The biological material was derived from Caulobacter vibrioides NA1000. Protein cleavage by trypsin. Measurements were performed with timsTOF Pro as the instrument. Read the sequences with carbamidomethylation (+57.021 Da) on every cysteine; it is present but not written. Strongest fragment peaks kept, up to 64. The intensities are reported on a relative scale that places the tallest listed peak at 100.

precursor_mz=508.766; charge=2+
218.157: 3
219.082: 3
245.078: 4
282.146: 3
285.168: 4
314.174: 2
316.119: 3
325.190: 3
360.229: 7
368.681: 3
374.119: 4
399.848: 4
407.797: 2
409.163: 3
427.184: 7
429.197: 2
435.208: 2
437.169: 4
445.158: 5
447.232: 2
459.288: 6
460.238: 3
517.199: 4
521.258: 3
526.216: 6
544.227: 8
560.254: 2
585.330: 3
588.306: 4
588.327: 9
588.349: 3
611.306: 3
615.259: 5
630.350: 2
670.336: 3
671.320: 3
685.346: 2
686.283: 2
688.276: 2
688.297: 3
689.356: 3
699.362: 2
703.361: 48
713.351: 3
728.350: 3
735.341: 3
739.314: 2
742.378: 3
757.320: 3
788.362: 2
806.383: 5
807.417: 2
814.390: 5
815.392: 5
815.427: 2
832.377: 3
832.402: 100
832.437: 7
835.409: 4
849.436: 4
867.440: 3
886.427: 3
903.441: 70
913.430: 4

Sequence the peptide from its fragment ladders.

The precursor ion at m/z 508.766 carries charge 2+, so its neutral mass is 1015.517 Da.

Reading from the C-terminal end, the y series starts at water plus a proton (19.018):
y ion 360.229: +341.211 = a gap, not read here
y ion 459.288: +99.059 = V
y ion 588.327: +129.039 = tentatively E
y ion 703.361: +115.034 = D
y ion 832.402: +129.041 = E
y ion 903.441: +71.039 = A
From the last y ion to the intact peptide (MH+): 113.08 = L/I

The b ions, taken from the N-terminus, build up from a proton (1.007):
b ion 314.174: +313.167 = a gap, not read here
b ion 429.197: +115.023 = D
b ion 728.350: +299.153 = a gap that fits L/I + W (order open)
Going from the last b ion to the whole peptide (MH+ minus water): 270.16 = a gap, not read here

Joining the ladders at b 728.350 and y 360.229: 71.05 = A

These steps get as far as LAED[129.039]VA[270.16], leaving the gaps open. I and L are not distinguished.

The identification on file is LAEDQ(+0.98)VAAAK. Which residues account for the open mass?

Gap 129.039 -> Q(+0.98) (129.043)
Gap 270.16 -> AAK (270.169)
Its calculated mass is 1015.519 Da, and the precursor gives 1015.517.

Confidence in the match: 99%
Annotated peaks: 245.078 is int. ED, 314.174 is b3, 360.229 is y4, 374.119 is int. EDQ(+0.98), 429.197 is b4, 445.158 is int. AEDQ(+0.98), 459.288 is y5, 588.327 is y6, 685.346 is y7-H2O, 703.361 is y7, 728.350 is b7, 814.390 is y8-H2O, 815.392 is y8-NH3, 832.402 is y8, 886.427 is y9-NH3, 903.441 is y9